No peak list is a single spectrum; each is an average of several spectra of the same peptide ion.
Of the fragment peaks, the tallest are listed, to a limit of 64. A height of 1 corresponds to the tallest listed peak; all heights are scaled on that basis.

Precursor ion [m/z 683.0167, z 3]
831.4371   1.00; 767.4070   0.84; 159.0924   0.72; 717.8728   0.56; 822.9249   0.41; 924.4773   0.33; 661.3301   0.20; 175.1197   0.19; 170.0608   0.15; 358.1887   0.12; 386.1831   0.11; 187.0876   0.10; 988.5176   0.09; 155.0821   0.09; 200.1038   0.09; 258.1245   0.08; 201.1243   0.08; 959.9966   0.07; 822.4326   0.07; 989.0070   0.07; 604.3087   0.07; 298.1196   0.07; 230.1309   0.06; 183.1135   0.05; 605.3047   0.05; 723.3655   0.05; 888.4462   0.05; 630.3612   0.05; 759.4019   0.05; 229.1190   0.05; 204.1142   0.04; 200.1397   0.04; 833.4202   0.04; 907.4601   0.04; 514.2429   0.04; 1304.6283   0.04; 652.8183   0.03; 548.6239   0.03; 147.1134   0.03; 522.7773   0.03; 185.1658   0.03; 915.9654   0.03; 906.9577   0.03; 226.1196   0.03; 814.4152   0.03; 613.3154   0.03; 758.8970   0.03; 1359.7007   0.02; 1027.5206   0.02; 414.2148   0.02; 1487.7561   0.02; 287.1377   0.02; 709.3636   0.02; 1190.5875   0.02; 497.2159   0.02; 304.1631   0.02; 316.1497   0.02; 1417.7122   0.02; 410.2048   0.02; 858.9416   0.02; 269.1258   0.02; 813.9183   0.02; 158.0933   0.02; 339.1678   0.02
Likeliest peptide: AGAWQVINYREENLVER
Match probability: 0.99
PTMs: none; Calculated monoisotopic mass: 2046.0283 Da; Bonds covered: 13 of 16; Residues the ladder does not order: A1-G2, N13-V15
Interpreted peaks:
- 175.1197: y1
- 304.1631: y2
- 630.3612: y5
- 759.4019: y6
- 888.4462: y7
- 522.7773: y8²⁺
- 604.3087: y9²⁺
- 661.3301: y10²⁺
- 717.8728: y11²⁺
- 767.4070: y12²⁺
- 831.4371: y13²⁺
- 924.4773: y14²⁺
- 959.9966: y15²⁺
- 200.1038: b3
- 386.1831: b4
- 514.2429: b5
- 613.3154: b6
- 158.0933: y1-NH3
- 287.1377: y2-NH3
- 1027.5206: y8-NH3
- 1190.5875: y9-NH3
- 1304.6283: y10-NH3
- 652.8183: y10-NH3²⁺
- 758.8970: y12-NH3²⁺
- 915.9654: y14-NH3²⁺
- 497.2159: b5-NH3
- 822.4326: b8-H2O
- 358.1887: a4
- 201.1243: int. VE-CO
- 229.1190: int. VE
- 230.1309: int. AW-CO
- 258.1245: int. AW
- 414.2148: int. WQV
- 159.0924: W immonium

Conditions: Organism of origin: Escherichia coli. The peptide ions were fragmented by HCD.